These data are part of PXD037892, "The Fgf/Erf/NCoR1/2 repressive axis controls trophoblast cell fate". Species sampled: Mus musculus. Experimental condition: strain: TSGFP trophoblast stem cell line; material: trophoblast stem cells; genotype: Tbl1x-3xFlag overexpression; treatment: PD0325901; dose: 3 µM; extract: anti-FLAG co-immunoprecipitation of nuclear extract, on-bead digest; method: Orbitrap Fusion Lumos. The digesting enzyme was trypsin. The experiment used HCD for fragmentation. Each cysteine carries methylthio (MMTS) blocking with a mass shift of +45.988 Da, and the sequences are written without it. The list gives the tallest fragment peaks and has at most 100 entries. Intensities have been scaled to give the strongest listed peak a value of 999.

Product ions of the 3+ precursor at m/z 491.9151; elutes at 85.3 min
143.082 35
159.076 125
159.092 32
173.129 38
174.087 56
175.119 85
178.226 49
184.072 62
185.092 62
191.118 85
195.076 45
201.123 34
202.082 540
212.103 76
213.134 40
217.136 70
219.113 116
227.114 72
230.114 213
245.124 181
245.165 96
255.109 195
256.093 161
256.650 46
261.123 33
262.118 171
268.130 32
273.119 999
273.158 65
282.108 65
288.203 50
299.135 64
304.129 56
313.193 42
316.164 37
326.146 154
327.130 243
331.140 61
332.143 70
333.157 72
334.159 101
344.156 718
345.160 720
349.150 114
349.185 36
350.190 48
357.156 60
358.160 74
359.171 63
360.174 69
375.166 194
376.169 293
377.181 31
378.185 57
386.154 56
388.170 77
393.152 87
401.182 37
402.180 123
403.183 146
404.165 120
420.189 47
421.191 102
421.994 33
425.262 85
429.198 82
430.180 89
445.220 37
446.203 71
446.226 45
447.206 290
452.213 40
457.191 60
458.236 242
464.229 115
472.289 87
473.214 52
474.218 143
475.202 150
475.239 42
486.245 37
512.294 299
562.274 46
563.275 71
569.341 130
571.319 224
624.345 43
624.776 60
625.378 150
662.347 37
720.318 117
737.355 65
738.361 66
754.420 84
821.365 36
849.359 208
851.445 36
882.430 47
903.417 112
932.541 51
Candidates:
* RATEICELSHLR (confidence 99%)
Mods: only the fixed ones; Elemental formula: C60H104N20O19S2; Theoretical neutral mass: 1472.7228 Da; Error: +0.5 ppm; Backbone bonds with an ion: 8 of 11; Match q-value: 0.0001; Organism: Mus musculus; Precursor neutral mass: 1472.723 Da
Peak identities: y1 (175.119); y2 (288.203); y3 (425.262); y3^2 (213.134); y4 (512.294); y4^2 (256.650); y5 (625.378); y5^2 (313.193); y6 (754.420); y7 (903.417); y7^2 (452.213); b4 (458.236); b5 (571.319); b6 (720.318); b7 (849.359); b8-17^2 (473.214); a7 (821.365)